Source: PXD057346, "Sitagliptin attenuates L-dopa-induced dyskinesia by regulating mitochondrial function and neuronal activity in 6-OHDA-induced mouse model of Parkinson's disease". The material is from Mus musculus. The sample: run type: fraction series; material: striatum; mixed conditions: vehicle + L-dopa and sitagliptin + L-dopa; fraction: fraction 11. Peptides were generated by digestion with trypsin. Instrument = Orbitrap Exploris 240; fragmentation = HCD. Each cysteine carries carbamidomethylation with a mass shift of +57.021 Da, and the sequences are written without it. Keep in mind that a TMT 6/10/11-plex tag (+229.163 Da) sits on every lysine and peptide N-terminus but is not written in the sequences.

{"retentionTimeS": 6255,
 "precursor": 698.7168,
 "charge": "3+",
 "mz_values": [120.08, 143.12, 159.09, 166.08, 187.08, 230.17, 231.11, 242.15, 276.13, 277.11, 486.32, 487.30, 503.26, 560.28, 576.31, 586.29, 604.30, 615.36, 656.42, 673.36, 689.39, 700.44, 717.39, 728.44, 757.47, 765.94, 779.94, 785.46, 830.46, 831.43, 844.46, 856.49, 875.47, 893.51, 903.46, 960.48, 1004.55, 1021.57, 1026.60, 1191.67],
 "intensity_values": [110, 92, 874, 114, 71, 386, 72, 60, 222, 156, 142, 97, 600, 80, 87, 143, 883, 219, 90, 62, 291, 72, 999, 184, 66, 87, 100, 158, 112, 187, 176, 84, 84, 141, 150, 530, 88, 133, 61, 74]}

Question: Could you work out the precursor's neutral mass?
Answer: Mass (neutral) 2093.129 Da, computed as (m/z − 1.00728) × 3.

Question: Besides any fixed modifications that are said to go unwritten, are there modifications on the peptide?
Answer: None to report.

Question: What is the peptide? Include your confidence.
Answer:
1) SADTLWGIQKELQF, 99%

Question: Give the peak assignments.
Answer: imm(F) 120.08, imm(W) 159.09, y1 166.08, intact tag 230.17, int IQ 242.15, y2-H2O 276.13, y2-NH3 277.11, int QK 486.32, int KE 487.30, b3 503.26, a4 576.31, b4-H2O 586.29, b4 604.30, int QKE 615.36, int GIQK 656.42, a5 689.39, b5 717.39, int IQKE 728.44, b10++ 779.94, b11++ 844.46, a6 875.47, y5 893.51, b6 903.46, b7 960.48, y6-NH3 1004.55, y6 1021.57, y8 1191.67

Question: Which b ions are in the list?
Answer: b3, b4, b5, b6, b7, b10 and b11.